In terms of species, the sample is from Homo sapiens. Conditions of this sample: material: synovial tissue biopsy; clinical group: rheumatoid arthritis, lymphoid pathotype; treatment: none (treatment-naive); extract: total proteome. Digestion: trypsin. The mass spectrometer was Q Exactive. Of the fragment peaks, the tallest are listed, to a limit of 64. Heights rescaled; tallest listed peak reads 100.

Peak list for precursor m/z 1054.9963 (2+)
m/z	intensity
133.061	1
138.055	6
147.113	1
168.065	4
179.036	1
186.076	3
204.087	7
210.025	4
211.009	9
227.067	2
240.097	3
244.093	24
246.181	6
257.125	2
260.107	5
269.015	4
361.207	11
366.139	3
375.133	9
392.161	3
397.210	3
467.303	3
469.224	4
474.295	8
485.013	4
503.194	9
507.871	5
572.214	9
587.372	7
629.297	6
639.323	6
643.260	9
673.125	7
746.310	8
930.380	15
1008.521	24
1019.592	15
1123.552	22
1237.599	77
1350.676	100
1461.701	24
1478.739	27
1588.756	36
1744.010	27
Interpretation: DQMQQQLNDYEQ(+0.98)LLDVK 95%
Mods: deamidation on Q12
Chemical formula: C89H141N23O34S
Theoretical neutral mass: 2107.9732 Da
Intensity explained: 64%
Protein: Lamin-B1 (LMNB1, P20700)
Precursor neutral mass: 2107.978 Da
Stretches of unproven order: D1-Q2, Y10-Q12
Assignments: 147.113 (y(1)), 227.067 (b(2)-NH3), 244.093 (b(2)), 246.181 (y(2)), 257.125 (internal-QQ), 260.107 (internal-QM), 361.207 (y(3)), 375.133 (b(3)), 474.295 (y(4)), 503.194 (b(4)), 587.372 (y(5)), 1008.521 (y(8)), 1123.552 (y(9)), 1237.599 (y(10)), 1350.676 (y(11)), 1461.701 (y(12)-NH3), 1478.739 (y(12))